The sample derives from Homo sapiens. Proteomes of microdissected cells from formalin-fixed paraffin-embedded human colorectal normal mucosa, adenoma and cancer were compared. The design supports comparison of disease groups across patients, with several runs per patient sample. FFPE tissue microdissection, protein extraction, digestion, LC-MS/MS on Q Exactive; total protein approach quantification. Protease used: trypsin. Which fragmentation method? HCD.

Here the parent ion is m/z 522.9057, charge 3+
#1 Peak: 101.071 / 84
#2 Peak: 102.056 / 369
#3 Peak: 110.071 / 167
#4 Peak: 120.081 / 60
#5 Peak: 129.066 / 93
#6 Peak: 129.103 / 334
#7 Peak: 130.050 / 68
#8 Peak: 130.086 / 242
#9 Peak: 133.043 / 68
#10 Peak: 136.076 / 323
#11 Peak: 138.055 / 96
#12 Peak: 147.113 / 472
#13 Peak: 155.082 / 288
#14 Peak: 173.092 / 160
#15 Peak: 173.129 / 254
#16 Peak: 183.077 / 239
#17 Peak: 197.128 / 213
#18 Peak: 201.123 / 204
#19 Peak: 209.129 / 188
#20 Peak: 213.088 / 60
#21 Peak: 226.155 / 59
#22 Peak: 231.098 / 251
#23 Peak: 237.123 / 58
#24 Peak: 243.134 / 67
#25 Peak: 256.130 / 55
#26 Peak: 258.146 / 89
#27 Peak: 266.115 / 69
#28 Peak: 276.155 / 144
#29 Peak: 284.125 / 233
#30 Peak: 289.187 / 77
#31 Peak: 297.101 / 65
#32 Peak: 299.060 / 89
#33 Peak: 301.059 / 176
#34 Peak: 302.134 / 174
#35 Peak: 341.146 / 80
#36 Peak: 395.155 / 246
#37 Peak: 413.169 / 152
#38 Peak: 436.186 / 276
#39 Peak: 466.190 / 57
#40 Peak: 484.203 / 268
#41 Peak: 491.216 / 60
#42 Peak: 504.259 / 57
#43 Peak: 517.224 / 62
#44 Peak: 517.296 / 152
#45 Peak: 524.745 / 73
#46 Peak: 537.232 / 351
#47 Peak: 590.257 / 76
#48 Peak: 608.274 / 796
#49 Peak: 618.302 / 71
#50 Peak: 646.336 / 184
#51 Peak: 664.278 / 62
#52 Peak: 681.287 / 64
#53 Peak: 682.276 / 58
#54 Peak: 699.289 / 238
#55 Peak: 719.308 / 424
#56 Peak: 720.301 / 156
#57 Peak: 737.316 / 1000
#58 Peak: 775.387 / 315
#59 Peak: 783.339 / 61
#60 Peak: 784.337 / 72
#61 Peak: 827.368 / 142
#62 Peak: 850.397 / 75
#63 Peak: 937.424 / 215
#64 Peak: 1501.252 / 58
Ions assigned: 101.071 -> Imm-Q | 102.056 -> a1 | 129.103 -> y1-H2O | 130.086 -> y1-NH3 | 133.043 -> Imm-C(cam) | 147.113 -> y1 | 173.092 -> a2 | 173.129 -> internal-SL-CO | 183.077 -> b2-H2O | 201.123 -> internal-SL | 213.088 -> internal-TE-H2O | 231.098 -> internal-TE | 243.134 -> internal-LE | 258.146 -> y2-H2O | 276.155 -> y2 | 284.125 -> b3-H2O | 302.134 -> b3 | 413.169 -> b4-H2O | 436.186 -> y3 | 484.203 -> b5-H2O | 517.224 -> prec-NH3^3 | 537.232 -> y4 | 590.257 -> y5-H2O | 608.274 -> y5 | 699.289 -> b7-H2O | 719.308 -> y6-H2O | 737.316 -> y6 | 850.397 -> y7 | 937.424 -> y8
Possible peptides: {"EATEAQSLEATC(+57.02)EK": "99%"}
Elemental formula: C62H103N17O28S
Mass error: +4.7 ppm
Precursor neutral mass: 1565.695 Da